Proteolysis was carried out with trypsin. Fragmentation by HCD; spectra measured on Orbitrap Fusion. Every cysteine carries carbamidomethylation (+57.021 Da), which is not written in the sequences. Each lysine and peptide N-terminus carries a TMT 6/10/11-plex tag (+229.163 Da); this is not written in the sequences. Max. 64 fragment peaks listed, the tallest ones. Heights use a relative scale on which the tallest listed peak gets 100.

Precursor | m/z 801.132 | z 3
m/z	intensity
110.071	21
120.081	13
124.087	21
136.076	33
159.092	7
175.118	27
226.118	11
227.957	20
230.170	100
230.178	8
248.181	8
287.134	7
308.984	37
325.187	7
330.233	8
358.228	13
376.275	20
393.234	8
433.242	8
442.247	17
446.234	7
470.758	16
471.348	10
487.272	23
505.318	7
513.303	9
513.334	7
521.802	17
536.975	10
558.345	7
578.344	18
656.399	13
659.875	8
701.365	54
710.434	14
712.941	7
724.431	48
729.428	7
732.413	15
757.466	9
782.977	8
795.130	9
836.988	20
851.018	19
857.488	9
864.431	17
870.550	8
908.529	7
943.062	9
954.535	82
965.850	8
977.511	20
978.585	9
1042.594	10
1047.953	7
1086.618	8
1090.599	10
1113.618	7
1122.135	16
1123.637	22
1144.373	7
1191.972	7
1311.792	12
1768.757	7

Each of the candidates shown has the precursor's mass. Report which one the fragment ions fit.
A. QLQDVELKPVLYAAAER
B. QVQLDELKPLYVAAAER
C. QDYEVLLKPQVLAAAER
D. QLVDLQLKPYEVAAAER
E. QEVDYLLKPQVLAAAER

Chosen: E (QEVDYLLKPQVLAAAER). Looking at matched b and y ions, we get 5 for A, 5 for B, 16 for C, 5 for D and 20 for E.

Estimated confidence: 99%
Identified fragments: 230.170 is cleaved tag | 954.535 is y(9) | 701.365 is b(4) | 724.431 is b(8)^2+ | 136.076 is immonium Y | 175.118 is y(1) | 487.272 is b(2) | 977.511 is b(6) | 836.988 is b(10)^2+ | 851.018 is y(13)^2+ | 864.431 is b(5) | 358.228 is b(1) | 656.399 is y(10)^2+ | 1311.792 is y(10) | 226.118 is internal PQ | 1090.599 is b(7) | 471.348 is internal LK | 795.130 is parent-H2O^3+ | 978.585 is b(13)^2+ | 857.488 is y(8) | 943.062 is b(12)^2+ | 330.233 is a(1) | 325.187 is internal PQV | 908.529 is y(14)^2+ | 729.428 is y(7) | 712.941 is y(11)^2+ | 287.134 is y(2)-NH3 | 558.345 is a(3) | 446.234 is y(4)